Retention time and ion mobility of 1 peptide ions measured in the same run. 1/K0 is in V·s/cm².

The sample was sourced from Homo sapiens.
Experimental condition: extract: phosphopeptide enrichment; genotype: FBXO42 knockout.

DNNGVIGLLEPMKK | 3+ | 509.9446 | 33.8 min | 0.831